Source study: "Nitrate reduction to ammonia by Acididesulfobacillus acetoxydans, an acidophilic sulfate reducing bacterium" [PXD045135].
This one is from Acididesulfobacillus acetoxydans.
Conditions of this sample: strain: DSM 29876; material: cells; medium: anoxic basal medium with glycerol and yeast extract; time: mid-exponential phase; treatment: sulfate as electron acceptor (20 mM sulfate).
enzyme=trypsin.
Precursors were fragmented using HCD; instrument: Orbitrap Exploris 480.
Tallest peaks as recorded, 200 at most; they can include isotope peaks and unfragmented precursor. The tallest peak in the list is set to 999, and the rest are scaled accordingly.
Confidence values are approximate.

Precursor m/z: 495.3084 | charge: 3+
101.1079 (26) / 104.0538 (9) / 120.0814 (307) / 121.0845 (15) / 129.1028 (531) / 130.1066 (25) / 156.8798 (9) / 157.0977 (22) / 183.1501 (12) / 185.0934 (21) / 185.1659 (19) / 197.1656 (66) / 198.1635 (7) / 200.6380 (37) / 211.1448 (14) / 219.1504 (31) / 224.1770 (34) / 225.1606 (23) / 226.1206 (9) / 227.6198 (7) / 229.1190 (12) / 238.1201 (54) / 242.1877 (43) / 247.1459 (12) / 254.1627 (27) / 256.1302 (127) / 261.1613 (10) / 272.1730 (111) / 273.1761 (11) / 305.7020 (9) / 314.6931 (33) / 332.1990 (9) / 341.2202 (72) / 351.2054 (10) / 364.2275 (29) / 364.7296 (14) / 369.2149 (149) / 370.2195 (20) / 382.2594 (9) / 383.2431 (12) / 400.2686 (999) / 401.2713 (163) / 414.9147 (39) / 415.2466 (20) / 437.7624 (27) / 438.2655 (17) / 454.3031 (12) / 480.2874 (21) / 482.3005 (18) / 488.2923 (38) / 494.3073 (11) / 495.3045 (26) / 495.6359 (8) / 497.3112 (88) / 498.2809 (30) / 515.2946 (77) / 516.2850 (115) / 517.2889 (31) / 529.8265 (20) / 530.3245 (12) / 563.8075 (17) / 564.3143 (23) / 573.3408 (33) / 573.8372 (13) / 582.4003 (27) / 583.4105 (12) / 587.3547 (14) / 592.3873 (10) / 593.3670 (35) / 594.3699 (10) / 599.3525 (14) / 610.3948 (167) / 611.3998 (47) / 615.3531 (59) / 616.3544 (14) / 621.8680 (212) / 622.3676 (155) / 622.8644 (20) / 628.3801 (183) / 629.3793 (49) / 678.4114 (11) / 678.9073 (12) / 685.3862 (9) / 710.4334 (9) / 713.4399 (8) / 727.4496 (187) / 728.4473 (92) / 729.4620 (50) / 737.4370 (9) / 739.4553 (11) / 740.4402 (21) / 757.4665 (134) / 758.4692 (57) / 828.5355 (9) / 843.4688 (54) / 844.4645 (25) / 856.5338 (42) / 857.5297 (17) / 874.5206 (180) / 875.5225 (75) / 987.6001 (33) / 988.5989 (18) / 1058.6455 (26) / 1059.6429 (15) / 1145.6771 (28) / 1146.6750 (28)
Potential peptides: {"KLPSALFVIDPRK": 0.99}
Chemical formula: C70H118N18O17 | Error: +7.5 ppm | Bonds covered: 10 of 12 | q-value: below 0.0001 | Protein match: Small ribosomal subunit protein uS2 (rpsB, A0A8S0Y3Y4) | Position in protein: 156-168 | Taxon: Acididesulfobacillus acetoxydans | Observed mass: 1482.903 Da | Residues the ladder does not order: P11-K13
Peak assignments: 101.1079 -> a1 | 120.0814 -> imm. F | 121.0845 -> imm. F 13C | 129.1028 -> y1-H2O | 130.1066 -> y1-H2O 13C | 157.0977 -> int PS-CO | 183.1501 -> int LP-CO | 185.0934 -> int PS | 200.6380 -> y3^2 | 211.1448 -> int LP | 219.1504 -> int FV-CO | 224.1770 -> b2-H2O | 225.1606 -> b2-NH3 | 229.1190 -> int ID | 238.1201 -> int PSA-H2O | 242.1877 -> b2 | 247.1459 -> int FV | 254.1627 -> int PR | 256.1302 -> int PSA | 261.1613 -> int LF | 305.7020 -> b6^2 | 314.6931 -> y5^2 | 332.1990 -> int ALF | 364.2275 -> y6^2 | 364.7296 -> y6^2 13C | 369.2149 -> int LPSA | 370.2195 -> int LPSA 13C | 382.2594 -> y3-H2O | 383.2431 -> y3-NH3 | 400.2686 -> y3 | 401.2713 -> y3 13C | 414.9147 -> y11^3 | 415.2466 -> y11^3 13C | 437.7624 -> y7^2 | 438.2655 -> y7^2 13C | 480.2874 -> b5-NH3 | 495.3045 -> parent^3 | 495.6359 -> parent^3 13C | 497.3112 -> b5 | 515.2946 -> y4 | 516.2850 -> int PSALF | 517.2889 -> int PSALF 13C | 529.8265 -> y9^2 | 530.3245 -> y9^2 13C | 573.3408 -> y10^2 | 573.8372 -> y10^2 13C | 582.4003 -> a6 | 592.3873 -> b6-H2O | 593.3670 -> b6-NH3 | 594.3699 -> b6-NH3 13C | 610.3948 -> b6 | 611.3998 -> b6 13C | 615.3531 -> int PSALFV | 616.3544 -> int PSALFV 13C | 621.8680 -> y11^2 | 622.3676 -> y11^2 13C | 622.8644 -> y11^2 13C2 | 628.3801 -> y5 | 629.3793 -> y5 13C | 678.4114 -> y12^2 | 678.9073 -> y12^2 13C | 727.4496 -> y6 | 728.4473 -> y6 13C | 739.4553 -> b7-H2O | 740.4402 -> b7-NH3 | 757.4665 -> b7 | 758.4692 -> b7 13C | 828.5355 -> a8 | 856.5338 -> b8 | 857.5297 -> b8 13C | 874.5206 -> y7 | 875.5225 -> y7 13C | 987.6001 -> y8 | 988.5989 -> y8 13C | 1058.6455 -> y9 | 1059.6429 -> y9 13C | 1145.6771 -> y10 | 1146.6750 -> y10 13C